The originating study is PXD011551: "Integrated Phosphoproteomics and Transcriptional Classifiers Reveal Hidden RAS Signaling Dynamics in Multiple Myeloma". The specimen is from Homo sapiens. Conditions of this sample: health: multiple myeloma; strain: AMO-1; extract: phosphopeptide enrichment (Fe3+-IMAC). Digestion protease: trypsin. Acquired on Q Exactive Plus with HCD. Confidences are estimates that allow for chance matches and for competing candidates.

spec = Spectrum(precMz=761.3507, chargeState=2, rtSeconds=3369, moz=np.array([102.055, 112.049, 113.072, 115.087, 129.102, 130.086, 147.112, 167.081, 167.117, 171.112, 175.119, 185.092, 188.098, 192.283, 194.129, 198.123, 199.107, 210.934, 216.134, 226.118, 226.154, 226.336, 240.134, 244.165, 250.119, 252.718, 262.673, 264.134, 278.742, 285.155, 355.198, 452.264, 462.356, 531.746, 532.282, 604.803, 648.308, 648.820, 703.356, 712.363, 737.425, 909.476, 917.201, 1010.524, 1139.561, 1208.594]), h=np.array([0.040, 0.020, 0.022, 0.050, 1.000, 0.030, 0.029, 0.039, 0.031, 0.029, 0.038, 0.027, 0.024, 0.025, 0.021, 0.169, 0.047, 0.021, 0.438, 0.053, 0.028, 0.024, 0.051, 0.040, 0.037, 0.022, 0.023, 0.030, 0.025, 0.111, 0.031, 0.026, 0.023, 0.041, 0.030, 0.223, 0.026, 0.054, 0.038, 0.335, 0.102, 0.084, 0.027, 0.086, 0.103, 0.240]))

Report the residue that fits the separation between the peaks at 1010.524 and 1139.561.
The residue matching the gap of 129.037 is glutamate (E), residue mass 129.043.

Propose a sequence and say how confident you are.
SKS(+79.97)ETGDSSIFRK
ID confidence: 0.98
Runners-up: n/a

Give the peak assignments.
147.112 is y1, 737.425 is y6, 909.476 is y8, 1010.524 is y9, 1139.561 is y10, 216.134 is b2, 129.102 is y1-H2O, 130.086 is y1-NH3, 1208.594 is y11-H3PO4, 604.803 is y11-H3PO4++, 198.123 is b2-H2O, 199.107 is b2-NH3, 285.155 is b3-H3PO4, 712.363 is precursor-H3PO4++, 102.055 is imm. E

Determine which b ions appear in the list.
b2.

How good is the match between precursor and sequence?
We calculate m/z 761.3509, so the error is -0.2 ppm.